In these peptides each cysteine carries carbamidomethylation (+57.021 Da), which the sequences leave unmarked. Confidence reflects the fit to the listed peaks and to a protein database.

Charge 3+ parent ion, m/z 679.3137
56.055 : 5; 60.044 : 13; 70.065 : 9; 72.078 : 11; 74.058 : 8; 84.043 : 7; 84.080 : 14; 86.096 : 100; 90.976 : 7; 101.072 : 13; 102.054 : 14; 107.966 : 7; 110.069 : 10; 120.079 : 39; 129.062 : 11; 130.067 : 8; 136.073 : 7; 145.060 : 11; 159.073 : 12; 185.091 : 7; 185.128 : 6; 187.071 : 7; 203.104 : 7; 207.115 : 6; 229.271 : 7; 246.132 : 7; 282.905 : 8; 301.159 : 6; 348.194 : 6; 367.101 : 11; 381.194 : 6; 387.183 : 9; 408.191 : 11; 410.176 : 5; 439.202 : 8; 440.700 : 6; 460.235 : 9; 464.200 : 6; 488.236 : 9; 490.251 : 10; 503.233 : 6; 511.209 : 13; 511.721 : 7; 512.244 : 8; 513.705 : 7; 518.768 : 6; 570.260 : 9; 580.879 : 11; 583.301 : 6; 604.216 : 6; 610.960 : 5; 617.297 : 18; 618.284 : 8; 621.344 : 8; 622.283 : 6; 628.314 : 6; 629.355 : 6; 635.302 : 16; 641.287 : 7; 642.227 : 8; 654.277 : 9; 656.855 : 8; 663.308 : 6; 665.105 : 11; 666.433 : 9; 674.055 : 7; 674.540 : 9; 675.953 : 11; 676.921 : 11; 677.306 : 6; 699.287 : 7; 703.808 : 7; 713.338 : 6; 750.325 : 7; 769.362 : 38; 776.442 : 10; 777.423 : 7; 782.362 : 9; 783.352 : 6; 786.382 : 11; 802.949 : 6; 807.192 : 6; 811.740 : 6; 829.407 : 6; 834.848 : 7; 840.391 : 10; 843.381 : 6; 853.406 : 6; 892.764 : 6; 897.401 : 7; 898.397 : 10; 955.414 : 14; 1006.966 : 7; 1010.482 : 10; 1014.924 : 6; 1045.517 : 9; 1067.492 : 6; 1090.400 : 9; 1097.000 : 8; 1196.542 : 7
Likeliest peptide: SGIETFFDLADAGAEAMYK
Chance of being right: 0.99
PTMs: none; Monoisotopic mass: 2034.9245 Da; Mass error: -2.5 ppm; Share of listed intensity explained: 38%; Backbone bonds with an ion: 12 of 18; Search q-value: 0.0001; Observed mass: 2034.919 Da
Annotated peaks: y4+ (512.244), y5+ (641.287), y7+ (769.362), y8+ (840.391), y9+ (955.414), b2+ (145.060), b4+ (387.183), b5+ (488.236), b6+ (635.302), b7+ (782.362), b8+ (897.401), b9+ (1010.482), b11+ (1196.542), b6-H2O+ (617.297), a1+ (60.044), a5+ (460.235), imm T (74.058), imm K-NH3 (84.080), imm L/I (86.096), imm E (102.054), imm F (120.079), imm Y (136.073)

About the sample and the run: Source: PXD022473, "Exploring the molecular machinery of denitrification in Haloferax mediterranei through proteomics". The sample was prepared from Haloferax mediterranei ATCC 33500. Digest: trypsin. The fragmentation method was CID.